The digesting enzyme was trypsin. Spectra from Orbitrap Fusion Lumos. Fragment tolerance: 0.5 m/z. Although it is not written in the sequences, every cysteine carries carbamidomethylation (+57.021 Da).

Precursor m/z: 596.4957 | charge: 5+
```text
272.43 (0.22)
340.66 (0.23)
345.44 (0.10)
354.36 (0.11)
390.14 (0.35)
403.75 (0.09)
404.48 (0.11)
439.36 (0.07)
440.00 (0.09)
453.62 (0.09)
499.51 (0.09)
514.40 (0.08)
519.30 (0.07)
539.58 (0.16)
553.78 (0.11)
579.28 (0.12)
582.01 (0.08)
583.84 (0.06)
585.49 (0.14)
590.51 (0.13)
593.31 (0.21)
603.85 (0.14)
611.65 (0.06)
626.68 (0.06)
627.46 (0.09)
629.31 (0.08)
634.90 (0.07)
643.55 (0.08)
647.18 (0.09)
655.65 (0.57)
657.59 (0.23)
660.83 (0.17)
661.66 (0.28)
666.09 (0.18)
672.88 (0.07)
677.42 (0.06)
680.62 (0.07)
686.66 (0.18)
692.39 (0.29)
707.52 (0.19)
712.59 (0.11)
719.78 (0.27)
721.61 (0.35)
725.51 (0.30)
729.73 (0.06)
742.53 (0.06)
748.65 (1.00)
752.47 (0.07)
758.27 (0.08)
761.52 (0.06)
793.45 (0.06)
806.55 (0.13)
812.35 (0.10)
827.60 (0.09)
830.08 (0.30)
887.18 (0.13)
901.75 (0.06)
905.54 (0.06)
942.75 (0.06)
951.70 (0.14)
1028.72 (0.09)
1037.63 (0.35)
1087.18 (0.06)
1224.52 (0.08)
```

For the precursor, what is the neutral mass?
Result 2977.442 Da; calc: (m/z − 1.00728) × 5.

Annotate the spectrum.
y_2: 272.43
b_6²⁺: 354.36
b_7²⁺: 403.75
b_8²⁺: 453.62
y_14³⁺: 499.51
y_4: 514.40
b_10²⁺: 539.58
y_15³⁺: 553.78
y_5: 585.49
b_5-H2O: 590.51
precursor-H2O⁵⁺: 593.31
b_11²⁺: 603.85
y_12²⁺: 655.65
y_19³⁺: 692.39
b_6: 707.52
b_13²⁺: 742.53
y_14²⁺: 748.65
y_21³⁺: 758.27
y_7: 793.45
b_7: 806.55
y_15²⁺: 830.08
y_16²⁺: 887.18
y_17²⁺: 951.70
y_19²⁺: 1037.63
y_20²⁺: 1087.18

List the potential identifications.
{"HGVKWVVVGDENYGEGSSREHAALEPR": 0.99}

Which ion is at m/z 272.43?
The ion at m/z 272.43 is y_2, corresponding to the last 2 residues (PR), charge 1+.